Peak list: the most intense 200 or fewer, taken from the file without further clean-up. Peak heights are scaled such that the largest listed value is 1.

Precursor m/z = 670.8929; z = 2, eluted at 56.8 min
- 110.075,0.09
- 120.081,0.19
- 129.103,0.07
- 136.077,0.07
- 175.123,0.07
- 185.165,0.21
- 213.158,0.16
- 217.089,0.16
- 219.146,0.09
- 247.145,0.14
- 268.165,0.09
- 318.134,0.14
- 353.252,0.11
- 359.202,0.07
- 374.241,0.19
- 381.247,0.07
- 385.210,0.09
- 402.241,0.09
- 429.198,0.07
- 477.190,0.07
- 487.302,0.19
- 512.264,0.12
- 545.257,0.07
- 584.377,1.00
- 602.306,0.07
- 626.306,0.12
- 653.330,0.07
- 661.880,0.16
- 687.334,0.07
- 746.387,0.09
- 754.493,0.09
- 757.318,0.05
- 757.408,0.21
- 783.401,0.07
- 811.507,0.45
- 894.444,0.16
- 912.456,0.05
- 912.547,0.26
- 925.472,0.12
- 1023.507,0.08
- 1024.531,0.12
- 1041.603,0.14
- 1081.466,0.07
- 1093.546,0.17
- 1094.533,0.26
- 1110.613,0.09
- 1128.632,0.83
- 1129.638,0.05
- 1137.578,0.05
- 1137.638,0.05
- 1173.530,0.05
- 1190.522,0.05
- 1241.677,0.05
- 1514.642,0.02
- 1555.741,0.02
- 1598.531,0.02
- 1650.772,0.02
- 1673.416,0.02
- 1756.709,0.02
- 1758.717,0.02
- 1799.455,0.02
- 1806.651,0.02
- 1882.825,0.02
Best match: VLSETGGIPIGIGK (99%)
Elemental formula: C60H105N15O19; Theoretical neutral mass: 1339.7711 Da; Precursor mass error: +0.1 ppm; Cleavages seen: 8 of 13; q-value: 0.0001; Order not fixed by the main ion series: V1-L2, G7-I8, P9-I10, G11-I12, G13-K14
Fragment matches:
y1-H2O	129.103
a2	185.165
b2	213.158
int(GIP)	268.165
y4	374.241
int(GIPI)	381.247
b5-H2O	512.264
y6	584.377
b7-H2O	626.306
precursor-H2O^2	661.880
y8	754.493
b8	757.408
y9	811.507
y10	912.547
y11	1041.603
y12-H2O	1110.613
y12	1128.632
y12 isotope	1129.638
b12	1137.638

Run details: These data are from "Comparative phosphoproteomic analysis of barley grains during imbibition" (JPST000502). Sample details: organism: Hordeum vulgare; strain: Golden Promise; material: embryo; extract: phosphopeptide enrichment (HAMMOC, titania). The digest was prepared with trypsin. Measurements were performed with TripleTOF 5600 as the instrument.